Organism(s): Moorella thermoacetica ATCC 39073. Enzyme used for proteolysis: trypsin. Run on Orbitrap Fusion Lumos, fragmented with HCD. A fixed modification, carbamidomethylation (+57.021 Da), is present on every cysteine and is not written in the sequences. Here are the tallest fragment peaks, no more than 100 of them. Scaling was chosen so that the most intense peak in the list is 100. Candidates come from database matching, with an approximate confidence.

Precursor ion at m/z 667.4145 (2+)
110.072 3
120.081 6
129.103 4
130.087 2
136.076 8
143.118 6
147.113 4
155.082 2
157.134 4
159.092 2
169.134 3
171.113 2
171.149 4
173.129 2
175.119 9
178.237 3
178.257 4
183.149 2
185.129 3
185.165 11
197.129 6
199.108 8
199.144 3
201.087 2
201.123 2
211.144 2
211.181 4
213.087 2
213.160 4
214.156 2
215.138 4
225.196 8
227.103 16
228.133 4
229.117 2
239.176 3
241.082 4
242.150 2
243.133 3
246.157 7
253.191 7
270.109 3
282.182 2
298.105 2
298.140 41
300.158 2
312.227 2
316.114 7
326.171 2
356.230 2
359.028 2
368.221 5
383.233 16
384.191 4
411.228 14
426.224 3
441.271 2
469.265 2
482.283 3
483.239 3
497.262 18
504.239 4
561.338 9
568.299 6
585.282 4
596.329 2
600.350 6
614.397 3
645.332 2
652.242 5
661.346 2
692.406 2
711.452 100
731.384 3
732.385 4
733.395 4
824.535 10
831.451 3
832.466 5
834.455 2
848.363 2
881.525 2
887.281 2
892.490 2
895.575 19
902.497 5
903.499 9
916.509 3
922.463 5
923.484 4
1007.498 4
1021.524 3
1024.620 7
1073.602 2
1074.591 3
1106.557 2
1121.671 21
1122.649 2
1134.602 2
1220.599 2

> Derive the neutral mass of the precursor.
From (m/z − 1.00728) × 2 we get 1332.814 Da.

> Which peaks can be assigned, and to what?
175.119 is y1 +R; 246.157 is y2 +A; 614.397 is y6; 711.452 is y7 +P; 356.230 is y7++; 824.535 is y8 +I; 895.575 is y9 +A; 1024.620 is y10 +E; 1121.671 is y11 +P; 561.338 is y11++; 213.160 is b2 +LV; 185.165 is a2; 282.182 is internal-AIP; 298.140 is internal-PEA; 326.171 is internal-VPE; 411.228 is internal-PEAI

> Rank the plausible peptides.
{"LVPEAIPAILAAR": "99%"}

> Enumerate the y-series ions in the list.
y1, y2, y6, y7, y8, y9, y10 and y11.